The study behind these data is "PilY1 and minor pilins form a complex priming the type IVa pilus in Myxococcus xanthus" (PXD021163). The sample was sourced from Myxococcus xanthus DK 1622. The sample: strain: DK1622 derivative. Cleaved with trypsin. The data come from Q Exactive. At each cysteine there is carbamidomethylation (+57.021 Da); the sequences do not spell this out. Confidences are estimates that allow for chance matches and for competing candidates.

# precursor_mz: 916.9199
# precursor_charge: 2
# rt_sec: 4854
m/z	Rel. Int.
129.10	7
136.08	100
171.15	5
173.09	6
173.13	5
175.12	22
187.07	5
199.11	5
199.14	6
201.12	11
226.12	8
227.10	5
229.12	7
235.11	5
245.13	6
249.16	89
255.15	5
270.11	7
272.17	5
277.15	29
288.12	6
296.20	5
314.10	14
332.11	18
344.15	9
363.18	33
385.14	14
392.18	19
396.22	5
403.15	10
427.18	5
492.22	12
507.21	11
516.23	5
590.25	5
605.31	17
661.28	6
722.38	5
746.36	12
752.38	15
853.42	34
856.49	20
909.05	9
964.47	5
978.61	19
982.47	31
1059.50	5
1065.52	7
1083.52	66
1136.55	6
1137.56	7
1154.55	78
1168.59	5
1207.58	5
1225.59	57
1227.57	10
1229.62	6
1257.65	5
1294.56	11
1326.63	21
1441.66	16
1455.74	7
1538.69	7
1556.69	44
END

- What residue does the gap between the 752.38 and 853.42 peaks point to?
  Spacing 101.04 -> threonine (T), residue mass 101.05.

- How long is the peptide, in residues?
  Residue count: 16.

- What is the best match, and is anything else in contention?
  YLDDTAATETFLEGMR
Match probability: 99%

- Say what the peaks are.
  immonium Y: 136.08
TA internal: 173.09
y1: 175.12
EG internal: 187.07
LD-CO internal: 201.12
LD internal: 229.12
a2: 249.16
DTA-H2O internal: 270.11
b2: 277.15
DTA internal: 288.12
DDT-H2O internal: 314.10
DDT internal: 332.11
LDD internal: 344.15
y3: 363.18
b3: 392.18
DDTA internal: 403.15
y4: 492.22
b4: 507.21
b5-H2O: 590.25
y5: 605.31
b6-H2O: 661.28
y6: 752.38
y7: 853.42
y8: 982.47
y9: 1083.52
y10-H2O: 1136.55
y10-H2O iso1: 1137.56
y10: 1154.55
y11-H2O: 1207.58
y11: 1225.59
y12: 1326.63
y13: 1441.66
y14-H2O: 1538.69
y14: 1556.69

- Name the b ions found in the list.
  b2, b3 and b4.

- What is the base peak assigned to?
  m/z 136.08 corresponds to immonium Y, i.e. the immonium ion of tyrosine.

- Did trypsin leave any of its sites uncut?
  None were missed.

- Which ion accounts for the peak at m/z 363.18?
  The ion y3 gives the peak at m/z 363.18; it corresponds to the last 3 residues (GMR), charge 1+.